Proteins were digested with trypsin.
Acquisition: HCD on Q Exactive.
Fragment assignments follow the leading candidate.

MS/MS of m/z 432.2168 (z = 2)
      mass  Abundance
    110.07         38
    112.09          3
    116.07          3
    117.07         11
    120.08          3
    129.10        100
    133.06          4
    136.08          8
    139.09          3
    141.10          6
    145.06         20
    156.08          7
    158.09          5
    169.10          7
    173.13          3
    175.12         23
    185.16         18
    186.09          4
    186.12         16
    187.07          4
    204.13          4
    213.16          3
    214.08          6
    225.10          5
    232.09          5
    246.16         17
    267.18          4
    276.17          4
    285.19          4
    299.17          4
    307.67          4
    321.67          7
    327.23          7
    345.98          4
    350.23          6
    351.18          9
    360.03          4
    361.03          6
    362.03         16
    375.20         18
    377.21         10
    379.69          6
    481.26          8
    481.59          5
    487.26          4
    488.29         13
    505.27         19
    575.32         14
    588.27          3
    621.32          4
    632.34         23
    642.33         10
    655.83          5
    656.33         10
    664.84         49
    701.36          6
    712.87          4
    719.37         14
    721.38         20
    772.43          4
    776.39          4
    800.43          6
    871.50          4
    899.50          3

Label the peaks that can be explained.
y1+ +R (175.12) | y2+ +A (246.16) | y3+ +E (375.20) | y4+ +I (488.29) | y5+ +S (575.32) | y6+ +G (632.34) | y7+ +S (719.37) | y8+ +G (776.39) | b2+ +SG (145.06) | b3+ +S (232.09) | y1-NH3+ (158.09) | y6-H2O++ (307.67) | y7-H2O+ (701.36) | y7-H2O++ (351.18) | y8-H2O++ (379.69) | b3-H2O+ (214.08) | a2+ (117.07) | Imm-R-NH3 (112.09)

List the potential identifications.
SGSGSIEAR
Reliability: very high
Other possibilities: none close

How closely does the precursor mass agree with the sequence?
Error in ppm: +5.3 (calculated m/z 432.2145).

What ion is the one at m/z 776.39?
m/z 776.39 corresponds to y8+, i.e. the last 8 residues (GSGSIEAR), charge 1+.

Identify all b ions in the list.
b2 and b3.

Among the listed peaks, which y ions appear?
y1, y2, y3, y4, y5, y6, y7 and y8.